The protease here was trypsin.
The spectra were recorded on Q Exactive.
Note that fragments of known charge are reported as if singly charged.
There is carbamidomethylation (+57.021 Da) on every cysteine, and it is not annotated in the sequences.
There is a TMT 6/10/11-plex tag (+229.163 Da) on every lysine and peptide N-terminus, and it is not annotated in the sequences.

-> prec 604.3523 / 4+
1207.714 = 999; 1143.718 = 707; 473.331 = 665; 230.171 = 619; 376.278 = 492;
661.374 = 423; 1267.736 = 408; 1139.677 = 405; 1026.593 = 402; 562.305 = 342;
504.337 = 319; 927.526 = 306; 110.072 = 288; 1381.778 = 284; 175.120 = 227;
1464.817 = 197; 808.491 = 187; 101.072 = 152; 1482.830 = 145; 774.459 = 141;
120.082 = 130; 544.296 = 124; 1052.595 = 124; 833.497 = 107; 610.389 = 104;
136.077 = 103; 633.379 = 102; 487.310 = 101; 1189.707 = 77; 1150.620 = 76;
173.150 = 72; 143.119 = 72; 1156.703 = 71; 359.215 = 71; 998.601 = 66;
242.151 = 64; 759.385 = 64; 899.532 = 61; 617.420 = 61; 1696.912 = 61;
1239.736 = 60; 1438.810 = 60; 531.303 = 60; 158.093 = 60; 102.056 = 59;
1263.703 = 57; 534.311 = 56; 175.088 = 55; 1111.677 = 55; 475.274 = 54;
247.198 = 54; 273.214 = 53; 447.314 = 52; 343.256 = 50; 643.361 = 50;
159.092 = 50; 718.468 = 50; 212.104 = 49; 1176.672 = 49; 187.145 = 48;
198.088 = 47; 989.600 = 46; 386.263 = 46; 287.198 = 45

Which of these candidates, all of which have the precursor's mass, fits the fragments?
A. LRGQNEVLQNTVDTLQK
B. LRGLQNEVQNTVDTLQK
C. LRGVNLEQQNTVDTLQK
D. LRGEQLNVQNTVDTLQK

Chosen: A (LRGQNEVLQNTVDTLQK). Matching b and y ions: 13 for A, 11 for B, 11 for C and 11 for D.

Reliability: very strong
Identified fragments: Q immonium (101.072); E immonium (102.056); whole tag (230.171); b1+ (343.256); y1+ (376.278); y2-NH3+ (487.310); y2+ (504.337); y3+ (617.420); y4+ (718.468); y5+ (833.497); a6+ (899.532); b6+ (927.526); a7+ (998.601); b7+ (1026.593); a8+ (1111.677); b8+ (1139.677); a9+ (1239.736); b9+ (1267.736); b10+ (1381.778); b11-H2O+ (1464.817); b11+ (1482.830); b13+ (1696.912)